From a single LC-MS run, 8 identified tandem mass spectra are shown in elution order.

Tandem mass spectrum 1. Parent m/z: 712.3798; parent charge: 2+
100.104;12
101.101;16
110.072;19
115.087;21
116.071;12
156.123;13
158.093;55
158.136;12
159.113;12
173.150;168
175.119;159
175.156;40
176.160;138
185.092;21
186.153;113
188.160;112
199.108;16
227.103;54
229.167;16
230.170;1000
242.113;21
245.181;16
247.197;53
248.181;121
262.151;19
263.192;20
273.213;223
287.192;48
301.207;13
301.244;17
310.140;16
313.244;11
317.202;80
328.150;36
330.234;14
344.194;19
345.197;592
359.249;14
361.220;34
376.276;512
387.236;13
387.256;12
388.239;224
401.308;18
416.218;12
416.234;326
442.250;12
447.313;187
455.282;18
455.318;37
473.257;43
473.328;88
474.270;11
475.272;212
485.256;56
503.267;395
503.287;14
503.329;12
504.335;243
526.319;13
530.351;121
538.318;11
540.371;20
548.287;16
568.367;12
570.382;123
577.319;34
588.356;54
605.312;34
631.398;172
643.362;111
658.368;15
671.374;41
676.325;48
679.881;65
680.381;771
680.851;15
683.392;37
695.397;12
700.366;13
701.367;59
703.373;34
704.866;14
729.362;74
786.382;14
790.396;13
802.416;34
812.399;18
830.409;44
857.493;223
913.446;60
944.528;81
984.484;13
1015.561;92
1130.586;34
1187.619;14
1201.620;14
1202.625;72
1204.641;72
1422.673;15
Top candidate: (+229.16)-DASPETM(+15.99)AK(+229.16) - 99%
Elemental formula: C54[13C]8H104N12[15N]2O21S; Residues whose order the peaks leave open: P4-E5
Ions assigned: {"376.28": "y1", "447.31": "y2", "695.40": "y4", "345.20": "b1", "416.23": "b2", "503.27": "b3", "729.36": "b5", "830.41": "b6", "359.25": "y1-NH3", "530.35": "y3-CH4SO", "577.32": "y3-NH3", "631.40": "y4-CH4SO", "857.49": "y6-CH4SO", "944.53": "y7-CH4SO", "1015.56": "y8-CH4SO", "485.26": "b3-H2O", "812.40": "b6-H2O", "913.45": "b7-CH4SO", "984.48": "b8-CH4SO", "317.20": "a1", "388.24": "a2", "475.27": "a3", "701.37": "a5", "802.42": "a6", "680.38": "precursor-CH4SO 2+", "703.37": "precursor-H2O 2+", "310.14": "int. PET-H2O", "328.15": "int. PET", "230.17": "cleaved tag"}

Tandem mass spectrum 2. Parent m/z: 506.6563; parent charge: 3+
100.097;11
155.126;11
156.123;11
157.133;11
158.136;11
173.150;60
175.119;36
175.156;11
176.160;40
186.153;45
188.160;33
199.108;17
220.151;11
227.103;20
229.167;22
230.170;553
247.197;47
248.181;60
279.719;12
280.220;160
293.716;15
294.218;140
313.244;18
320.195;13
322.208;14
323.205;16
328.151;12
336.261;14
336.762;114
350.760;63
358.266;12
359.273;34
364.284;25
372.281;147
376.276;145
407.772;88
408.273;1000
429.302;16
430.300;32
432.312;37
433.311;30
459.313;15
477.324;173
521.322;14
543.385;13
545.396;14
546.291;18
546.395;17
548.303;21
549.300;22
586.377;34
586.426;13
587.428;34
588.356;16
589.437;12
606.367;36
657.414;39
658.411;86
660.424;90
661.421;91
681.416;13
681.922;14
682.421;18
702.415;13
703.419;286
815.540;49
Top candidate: (+229.16)-K(+229.16)LDPETK(+229.16) - 99%
Elemental formula: C60[13C]12H123N12[15N]3O19; Residues whose order the peaks leave open: none
Ions assigned: {"376.28": "y1", "477.32": "y2", "606.37": "y3", "703.42": "y4", "587.43": "b1", "294.22": "b1 2+", "350.76": "b2 2+", "815.54": "b3", "408.27": "b3 2+", "521.32": "b5 2+", "358.27": "y1-H2O", "459.31": "y2-H2O", "588.36": "y3-H2O", "199.11": "int. PE-CO", "227.10": "int. PE", "328.15": "int. PET", "230.17": "cleaved tag"}

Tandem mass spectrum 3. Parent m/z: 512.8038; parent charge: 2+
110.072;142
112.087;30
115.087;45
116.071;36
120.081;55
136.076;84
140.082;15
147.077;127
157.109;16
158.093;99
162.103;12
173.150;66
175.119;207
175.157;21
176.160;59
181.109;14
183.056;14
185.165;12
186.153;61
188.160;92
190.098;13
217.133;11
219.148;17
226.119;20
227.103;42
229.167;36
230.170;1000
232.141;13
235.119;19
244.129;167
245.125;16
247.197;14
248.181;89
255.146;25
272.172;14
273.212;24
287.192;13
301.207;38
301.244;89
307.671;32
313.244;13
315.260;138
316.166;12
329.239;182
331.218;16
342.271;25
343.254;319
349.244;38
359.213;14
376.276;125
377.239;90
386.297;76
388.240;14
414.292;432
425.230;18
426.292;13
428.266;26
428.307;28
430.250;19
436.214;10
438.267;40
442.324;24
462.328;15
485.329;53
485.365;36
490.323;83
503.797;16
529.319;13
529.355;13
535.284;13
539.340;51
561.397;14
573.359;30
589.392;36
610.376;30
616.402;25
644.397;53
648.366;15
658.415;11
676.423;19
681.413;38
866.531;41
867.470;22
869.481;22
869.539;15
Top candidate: (+229.16)-FLVSSSR - 90%
Elemental formula: C43[13C]4H78N11[15N]O13; Residues whose order the peaks leave open: none
Ions assigned: {"175.12": "y1", "436.21": "y4", "535.28": "y5", "648.37": "y6", "377.24": "b1", "490.32": "b2", "589.39": "b3", "676.42": "b4", "157.11": "y1-H2O", "158.09": "y1-NH3", "245.13": "y2-NH3", "658.42": "b4-H2O", "349.24": "a1", "462.33": "a2", "561.40": "a3", "503.80": "precursor-H2O 2+", "112.09": "Imm-R-NH3", "120.08": "Imm-F", "230.17": "cleaved tag"}

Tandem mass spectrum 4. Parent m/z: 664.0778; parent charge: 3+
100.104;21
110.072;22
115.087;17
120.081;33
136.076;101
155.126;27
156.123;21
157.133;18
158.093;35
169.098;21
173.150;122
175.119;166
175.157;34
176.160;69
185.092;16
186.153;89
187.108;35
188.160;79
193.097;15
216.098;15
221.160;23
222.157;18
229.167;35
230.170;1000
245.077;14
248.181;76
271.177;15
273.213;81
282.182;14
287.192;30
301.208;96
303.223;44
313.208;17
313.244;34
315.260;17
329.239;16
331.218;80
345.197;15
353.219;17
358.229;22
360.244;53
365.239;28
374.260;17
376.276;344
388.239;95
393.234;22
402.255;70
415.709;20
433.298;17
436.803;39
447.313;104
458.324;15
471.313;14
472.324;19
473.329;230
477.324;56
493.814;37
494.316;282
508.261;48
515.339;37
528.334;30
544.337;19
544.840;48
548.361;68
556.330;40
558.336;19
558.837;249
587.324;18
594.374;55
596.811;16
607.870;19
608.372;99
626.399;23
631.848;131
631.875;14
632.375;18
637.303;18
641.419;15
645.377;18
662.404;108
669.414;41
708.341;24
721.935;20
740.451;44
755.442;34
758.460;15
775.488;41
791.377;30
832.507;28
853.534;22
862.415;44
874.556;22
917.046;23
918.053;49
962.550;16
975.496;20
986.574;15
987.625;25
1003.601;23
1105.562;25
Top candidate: (+229.16)-TALK(+229.16)DEVINTAK(+229.16) - 99%
Elemental formula: C80[13C]12H159N18[15N]3O26; Organism: Emiliania huxleyi; Residues whose order the peaks leave open: none
Ions assigned: {"376.28": "y1", "447.31": "y2", "548.36": "y3", "662.40": "y4", "775.49": "y5", "874.56": "y6", "1003.60": "y7", "331.22": "b1", "402.26": "b2", "515.34": "b3", "436.80": "b4 2+", "987.63": "b5", "494.32": "b5 2+", "558.84": "b6 2+", "608.37": "b7 2+", "721.94": "b9 2+", "645.38": "y4-NH3", "758.46": "y5-NH3", "986.57": "y7-NH3", "303.22": "a1", "374.26": "a2", "230.17": "cleaved tag"}

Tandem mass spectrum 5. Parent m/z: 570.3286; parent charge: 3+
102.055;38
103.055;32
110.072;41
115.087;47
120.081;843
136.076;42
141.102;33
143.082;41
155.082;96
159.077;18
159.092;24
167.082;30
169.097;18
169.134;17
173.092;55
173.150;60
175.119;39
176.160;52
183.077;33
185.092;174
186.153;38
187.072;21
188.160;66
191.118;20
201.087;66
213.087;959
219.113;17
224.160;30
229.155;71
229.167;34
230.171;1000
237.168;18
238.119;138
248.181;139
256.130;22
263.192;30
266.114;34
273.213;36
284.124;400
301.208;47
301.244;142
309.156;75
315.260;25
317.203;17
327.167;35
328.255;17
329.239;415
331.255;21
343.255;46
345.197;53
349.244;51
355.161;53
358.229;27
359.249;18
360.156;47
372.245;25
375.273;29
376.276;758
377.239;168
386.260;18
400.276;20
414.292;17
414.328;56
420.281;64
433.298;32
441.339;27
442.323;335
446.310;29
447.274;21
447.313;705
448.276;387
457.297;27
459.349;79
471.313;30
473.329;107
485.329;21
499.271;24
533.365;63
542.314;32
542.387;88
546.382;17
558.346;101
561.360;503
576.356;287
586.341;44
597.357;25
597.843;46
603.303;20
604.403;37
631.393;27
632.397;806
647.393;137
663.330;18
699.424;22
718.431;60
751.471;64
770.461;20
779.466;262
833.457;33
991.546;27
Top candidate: (+229.16)-FALAFPDAAEAK(+229.16) - 99%
Elemental formula: C75[13C]8H127N15[15N]2O21; Organism: Emiliania huxleyi; Residues whose order the peaks leave open: none
Ions assigned: {"376.28": "y1", "447.31": "y2", "224.16": "y2 2+", "576.36": "y3", "647.39": "y4", "718.43": "y5", "833.46": "y6", "377.24": "b1", "448.28": "b2", "561.36": "b3", "632.40": "b4", "779.47": "b5", "991.55": "b7", "359.25": "y1-NH3", "558.35": "y3-H2O", "349.24": "a1", "420.28": "a2", "533.37": "a3", "604.40": "a4", "751.47": "a5", "115.09": "int. AA-CO", "143.08": "int. AA", "159.08": "int. DA-CO", "173.09": "int. AE-CO", "183.08": "int. AE-H2O", "185.09": "int. PD-CO", "187.07": "int. DA", "191.12": "int. AF-CO", "201.09": "int. AE", "213.09": "int. PD", "219.11": "int. AF", "284.12": "int. PDA", "355.16": "int. PDAA", "360.16": "int. FPD", "102.06": "Imm-E", "120.08": "Imm-F", "230.17": "cleaved tag"}
Further peaks fit a co-eluting peptide: (+229.16)-LAGDLAFADMPK(+229.16) (3+), giving b2 414.29, b3 471.31, y2 473.33, b4 586.34, b5 699.42, b6 770.46

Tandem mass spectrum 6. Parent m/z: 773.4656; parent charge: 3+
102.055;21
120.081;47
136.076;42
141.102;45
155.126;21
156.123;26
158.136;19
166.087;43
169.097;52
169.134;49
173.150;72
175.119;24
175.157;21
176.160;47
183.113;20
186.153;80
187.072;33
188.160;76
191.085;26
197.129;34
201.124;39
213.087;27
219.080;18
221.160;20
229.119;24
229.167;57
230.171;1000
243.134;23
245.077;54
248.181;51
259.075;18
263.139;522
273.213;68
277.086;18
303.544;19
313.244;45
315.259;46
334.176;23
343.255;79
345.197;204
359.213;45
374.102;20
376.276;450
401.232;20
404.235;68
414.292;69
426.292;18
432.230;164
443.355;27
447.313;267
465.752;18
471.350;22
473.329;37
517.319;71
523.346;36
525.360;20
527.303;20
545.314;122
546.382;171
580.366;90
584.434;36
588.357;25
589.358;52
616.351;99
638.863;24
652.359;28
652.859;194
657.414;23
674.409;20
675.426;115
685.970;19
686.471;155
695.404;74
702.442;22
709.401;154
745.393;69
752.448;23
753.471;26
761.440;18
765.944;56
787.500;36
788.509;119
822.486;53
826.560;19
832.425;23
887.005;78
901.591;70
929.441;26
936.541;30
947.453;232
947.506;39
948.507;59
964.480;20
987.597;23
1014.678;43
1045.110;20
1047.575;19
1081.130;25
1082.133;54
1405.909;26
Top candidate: (+229.16)-DSLAESDK(+229.16)LILEVAK(+229.16) - 99%
Elemental formula: C95[13C]12H183N20[15N]3O32; Residues whose order the peaks leave open: none
Ions assigned: {"376.28": "y1", "447.31": "y2", "546.38": "y3", "675.43": "y4", "788.51": "y5", "901.59": "y6", "1014.68": "y7", "686.47": "y8 2+", "787.50": "y10 2+", "987.60": "y14 2+", "345.20": "b1", "432.23": "b2", "545.31": "b3", "616.35": "b4", "745.39": "b5", "832.43": "b6", "947.45": "b7", "652.86": "b8 2+", "709.40": "b9 2+", "765.94": "b10 2+", "822.49": "b11 2+", "887.01": "b12 2+", "936.54": "b13 2+", "657.41": "y4-H2O", "527.30": "b3-H2O", "929.44": "b7-H2O", "404.24": "a2", "517.32": "a3", "588.36": "a4", "183.11": "int. SL-H2O", "201.12": "int. SL", "229.12": "int. EV", "243.13": "int. LE", "443.36": "int. K(+229.16)L-CO", "471.35": "int. K(+229.16)L", "584.43": "int. K(+229.16)LI", "102.06": "Imm-E", "230.17": "cleaved tag"}

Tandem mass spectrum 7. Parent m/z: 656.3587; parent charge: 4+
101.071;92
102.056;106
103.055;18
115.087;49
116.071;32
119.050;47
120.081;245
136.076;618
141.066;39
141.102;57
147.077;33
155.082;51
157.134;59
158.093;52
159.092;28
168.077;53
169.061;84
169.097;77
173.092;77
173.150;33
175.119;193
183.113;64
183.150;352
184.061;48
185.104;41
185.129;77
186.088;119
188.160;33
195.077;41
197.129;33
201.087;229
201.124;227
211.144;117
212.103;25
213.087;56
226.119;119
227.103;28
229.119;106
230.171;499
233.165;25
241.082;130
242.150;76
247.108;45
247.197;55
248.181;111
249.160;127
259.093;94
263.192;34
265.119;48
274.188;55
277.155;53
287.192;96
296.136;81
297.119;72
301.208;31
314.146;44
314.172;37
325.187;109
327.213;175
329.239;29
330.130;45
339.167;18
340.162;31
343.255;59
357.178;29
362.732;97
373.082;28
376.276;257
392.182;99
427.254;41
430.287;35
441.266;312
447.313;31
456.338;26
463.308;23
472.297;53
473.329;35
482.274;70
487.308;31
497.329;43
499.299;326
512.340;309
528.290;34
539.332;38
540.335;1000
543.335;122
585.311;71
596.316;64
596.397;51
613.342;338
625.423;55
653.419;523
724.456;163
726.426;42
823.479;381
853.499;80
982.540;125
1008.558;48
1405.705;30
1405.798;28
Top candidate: (+229.16)-GPGVLAEEYLDIQGQPINPQVR - 99%
Elemental formula: C114[13C]4H189N30[15N]O36; Organism: Emiliania huxleyi; Residues whose order the peaks leave open: P2-G3, Y9-Q13, G14-Q15, P19-Q20
Ions assigned: {"175.12": "y1", "274.19": "y2", "499.30": "y4", "613.34": "y5", "726.43": "y6", "823.48": "y7", "1008.56": "y9", "287.19": "b1", "441.27": "b3", "540.34": "b4", "653.42": "b5", "724.46": "b6", "853.50": "b7", "982.54": "b8", "158.09": "y1-NH3", "482.27": "y4-NH3", "596.32": "y5-NH3", "512.34": "a4", "625.42": "a5", "155.08": "int. PG", "157.13": "int. LA-CO", "173.09": "int. AE-CO", "183.15": "int. PI-CO", "185.13": "int. LA", "186.09": "int. QG", "201.09": "int. AE", "201.12": "int. LD-CO", "211.14": "int. PI", "212.10": "int. NP", "226.12": "int. QP", "229.12": "int. LD", "241.08": "int. EE-H2O", "242.15": "int. IQ", "249.16": "int. YL-CO", "259.09": "int. EE", "277.16": "int. YL", "314.15": "int. QGQ", "314.17": "int. LAE", "325.19": "int. PIN", "330.13": "int. AEE", "340.16": "int. NPQ", "357.18": "int. DIQ", "392.18": "int. YLD", "101.07": "Imm-Q", "102.06": "Imm-E", "136.08": "Imm-Y", "230.17": "cleaved tag"}

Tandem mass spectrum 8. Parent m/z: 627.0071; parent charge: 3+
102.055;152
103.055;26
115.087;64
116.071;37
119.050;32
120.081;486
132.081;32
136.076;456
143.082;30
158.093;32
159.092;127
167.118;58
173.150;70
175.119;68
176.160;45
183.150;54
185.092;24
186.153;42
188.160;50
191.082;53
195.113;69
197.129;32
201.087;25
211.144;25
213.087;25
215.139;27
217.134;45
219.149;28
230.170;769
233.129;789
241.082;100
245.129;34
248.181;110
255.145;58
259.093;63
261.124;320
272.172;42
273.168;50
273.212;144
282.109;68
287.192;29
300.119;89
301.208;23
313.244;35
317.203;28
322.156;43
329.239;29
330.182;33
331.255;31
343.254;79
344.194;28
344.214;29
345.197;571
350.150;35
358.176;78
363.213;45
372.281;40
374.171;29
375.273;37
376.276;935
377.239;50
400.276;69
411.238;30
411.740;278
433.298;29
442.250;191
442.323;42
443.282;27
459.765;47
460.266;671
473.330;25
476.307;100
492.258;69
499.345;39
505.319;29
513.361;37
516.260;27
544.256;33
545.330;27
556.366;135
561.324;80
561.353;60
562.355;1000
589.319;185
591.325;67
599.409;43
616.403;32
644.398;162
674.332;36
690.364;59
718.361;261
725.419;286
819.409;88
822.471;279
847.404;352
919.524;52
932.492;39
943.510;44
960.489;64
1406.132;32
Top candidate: (+229.16)-DPFEELPPYWK(+229.16) - 99%
Elemental formula: C86[13C]8H133N15[15N]2O23; Residues whose order the peaks leave open: none
Ions assigned: {"376.28": "y1", "562.36": "y2", "725.42": "y3", "363.21": "y3 2+", "822.47": "y4", "411.74": "y4 2+", "919.52": "y5", "460.27": "y5 2+", "345.20": "b1", "442.25": "b2", "589.32": "b3", "718.36": "b4", "847.40": "b5", "960.49": "b6", "545.33": "y2-NH3", "273.17": "y2-NH3 2+", "317.20": "a1", "561.32": "a3", "690.36": "a4", "819.41": "a5", "932.49": "a6", "167.12": "int. PP-CO", "183.15": "int. LP-CO", "195.11": "int. PP", "211.14": "int. LP", "217.13": "int. PF-CO", "233.13": "int. PY-CO", "241.08": "int. EE-H2O", "245.13": "int. PF", "259.09": "int. EE", "261.12": "int. PY", "322.16": "int. YW-CO", "350.15": "int. YW", "358.18": "int. PPY", "374.17": "int. PFE", "544.26": "int. PPYW", "102.06": "Imm-E", "120.08": "Imm-F", "136.08": "Imm-Y", "159.09": "Imm-W", "230.17": "cleaved tag"}

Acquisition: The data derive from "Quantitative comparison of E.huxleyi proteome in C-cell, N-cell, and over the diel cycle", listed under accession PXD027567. Taxonomy: Emiliania huxleyi. Digestion: trypsin. Data were collected with HCD fragmentation on Q Exactive HF.